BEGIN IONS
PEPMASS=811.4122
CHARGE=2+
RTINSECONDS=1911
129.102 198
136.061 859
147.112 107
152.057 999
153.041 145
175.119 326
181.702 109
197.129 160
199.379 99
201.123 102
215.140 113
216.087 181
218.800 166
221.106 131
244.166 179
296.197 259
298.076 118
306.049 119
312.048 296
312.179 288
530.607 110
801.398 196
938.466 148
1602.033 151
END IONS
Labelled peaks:
y1: 175.119
b2-H2O: 197.129
b2: 215.140
b3-H2O: 296.197
y2: 312.179
y6: 801.398
y7: 938.466
Possible sequences:
1. LTVANNAHNFVEHR | 0.90
Modified residues: none; Precursor mass error: -1.4 ppm; Matched intensity: 27%; Bonds covered: 5 of 13; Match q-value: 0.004

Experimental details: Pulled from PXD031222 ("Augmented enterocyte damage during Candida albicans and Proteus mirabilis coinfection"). Species listed for the study: Candida albicans and Proteus mirabilis HI4320. Proteins were proteolysed with trypsin. Tandem mass spectra were obtained on Q Exactive HF.